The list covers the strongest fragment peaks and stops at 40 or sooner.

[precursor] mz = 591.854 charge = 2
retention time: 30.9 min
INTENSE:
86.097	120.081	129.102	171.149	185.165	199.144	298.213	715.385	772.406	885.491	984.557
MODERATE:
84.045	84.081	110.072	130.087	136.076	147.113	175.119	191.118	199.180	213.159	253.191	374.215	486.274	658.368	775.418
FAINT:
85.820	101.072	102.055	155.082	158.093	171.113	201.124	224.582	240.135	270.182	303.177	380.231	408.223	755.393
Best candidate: VVVIGGGQVAQR
Probability: 0.85
Other contenders: VVVLGGGQVAQR, 0.15
These differ only by I and L, which have the same mass.
Molecular formula: C51H91N17O15; Monoisotopic mass: 1181.6881 Da; Matched intensity: 72%; Cleavages seen: 8 of 11; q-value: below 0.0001; Measured neutral mass: 1181.693 Da
Assigned peaks (top candidate):
772.406,y8
199.144,b2
171.149,a2
885.491,y9
185.165,VI-CO internal
298.213,b3
86.097,immonium L/I
715.385,y7
984.557,y10
175.119,y1
213.159,VI internal
658.368,y6
374.215,y3
84.045,immonium Q-NH3
270.182,VIG internal
303.177,y2
101.072,immonium Q
171.113,IG internal
158.093,y1-NH3

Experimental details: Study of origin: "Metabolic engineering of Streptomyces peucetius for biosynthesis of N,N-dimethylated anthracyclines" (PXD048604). The sample originates from Streptomyces peucetius subsp. caesius. Digestion: trypsin. Precursors were fragmented using HCD; instrument: Q Exactive HF.